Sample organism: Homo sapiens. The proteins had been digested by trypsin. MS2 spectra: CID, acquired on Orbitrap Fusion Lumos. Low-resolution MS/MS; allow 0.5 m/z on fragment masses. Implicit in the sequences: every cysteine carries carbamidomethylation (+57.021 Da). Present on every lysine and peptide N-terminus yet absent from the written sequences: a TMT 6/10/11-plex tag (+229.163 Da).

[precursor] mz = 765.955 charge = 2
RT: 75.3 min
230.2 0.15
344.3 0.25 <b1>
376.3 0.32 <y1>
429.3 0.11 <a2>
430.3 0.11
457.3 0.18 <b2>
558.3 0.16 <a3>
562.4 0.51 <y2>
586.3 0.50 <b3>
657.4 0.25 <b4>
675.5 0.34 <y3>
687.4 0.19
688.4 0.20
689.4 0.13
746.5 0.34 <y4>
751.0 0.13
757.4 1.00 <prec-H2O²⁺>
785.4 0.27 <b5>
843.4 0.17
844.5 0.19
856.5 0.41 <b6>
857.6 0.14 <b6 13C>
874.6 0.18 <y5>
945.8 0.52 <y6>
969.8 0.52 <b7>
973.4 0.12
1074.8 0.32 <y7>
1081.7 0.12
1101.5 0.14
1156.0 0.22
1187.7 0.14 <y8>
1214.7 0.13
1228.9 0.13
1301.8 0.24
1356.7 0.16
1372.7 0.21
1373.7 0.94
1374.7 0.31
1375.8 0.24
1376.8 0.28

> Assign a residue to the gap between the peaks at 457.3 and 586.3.
Gap of 129.0 observed, consistent with residue mass 129.0 for glutamate (E).

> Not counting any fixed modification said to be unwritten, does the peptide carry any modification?
No, none.

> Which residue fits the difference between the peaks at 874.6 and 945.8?
Peak-to-peak difference 71.2; matches alanine (A), residue mass 71.0.

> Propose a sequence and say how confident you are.
NLEAQALWK - very high

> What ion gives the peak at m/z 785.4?
The annotation at m/z 785.4 is b5, which stands for the first 5 residues (NLEAQ), charge 1+.

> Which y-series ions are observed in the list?
y1, y2, y3, y4, y5, y6, y7 and y8.